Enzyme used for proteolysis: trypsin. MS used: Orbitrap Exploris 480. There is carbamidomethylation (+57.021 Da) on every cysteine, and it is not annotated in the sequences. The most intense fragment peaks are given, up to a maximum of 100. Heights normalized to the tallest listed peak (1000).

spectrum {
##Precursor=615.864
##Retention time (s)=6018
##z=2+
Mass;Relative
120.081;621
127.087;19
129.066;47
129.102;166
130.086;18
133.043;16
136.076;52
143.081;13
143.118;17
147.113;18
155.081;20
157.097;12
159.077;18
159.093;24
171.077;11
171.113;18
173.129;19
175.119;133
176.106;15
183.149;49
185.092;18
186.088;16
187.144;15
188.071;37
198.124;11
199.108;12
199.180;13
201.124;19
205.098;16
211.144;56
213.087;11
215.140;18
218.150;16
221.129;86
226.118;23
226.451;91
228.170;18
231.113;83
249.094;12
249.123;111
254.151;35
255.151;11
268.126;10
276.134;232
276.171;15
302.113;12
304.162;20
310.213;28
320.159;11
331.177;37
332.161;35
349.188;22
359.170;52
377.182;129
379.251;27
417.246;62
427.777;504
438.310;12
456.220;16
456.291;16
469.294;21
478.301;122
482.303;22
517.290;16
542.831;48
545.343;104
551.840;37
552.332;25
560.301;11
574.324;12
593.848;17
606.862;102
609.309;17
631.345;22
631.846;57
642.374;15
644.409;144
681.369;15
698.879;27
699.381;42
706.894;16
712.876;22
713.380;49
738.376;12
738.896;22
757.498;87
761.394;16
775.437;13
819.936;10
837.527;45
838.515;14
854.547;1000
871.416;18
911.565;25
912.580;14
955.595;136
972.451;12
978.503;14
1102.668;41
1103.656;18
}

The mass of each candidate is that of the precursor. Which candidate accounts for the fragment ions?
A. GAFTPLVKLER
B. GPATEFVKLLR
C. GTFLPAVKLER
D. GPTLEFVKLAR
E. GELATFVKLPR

GAFTPLVKLER, choice A. Looking at matched b and y ions, we get 16 for A, 3 for B, 6 for C, 2 for D and 1 for E.

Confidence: very strong
What each peak is: 854.547 y7, 120.081 imm(F), 427.777 y7++, 276.134 b3, 644.409 y5, 955.595 y8, 175.119 y1, 377.182 b4, 478.301 y8++, 249.123 int FT, 545.343 y4, 606.862 p-H2O++, 757.498 y6, 221.129 int FT-CO, 231.113 int FT-H2O, 417.246 y3, 211.144 int PL, 359.170 b4-H2O, 183.149 int PL-CO, 542.831 y9-H2O++, 129.066 b2, 837.527 y7-NH3, 1102.668 y9, 551.840 y9++, 310.213 int PLV, 379.251 y6++, 349.188 a4, 469.294 y8-H2O++, 304.162 y2, 228.170 int VK, 171.113 int TP-CO, 456.220 b5-H2O, 438.310 int PLVK, 199.108 int TP, 320.159 int AFT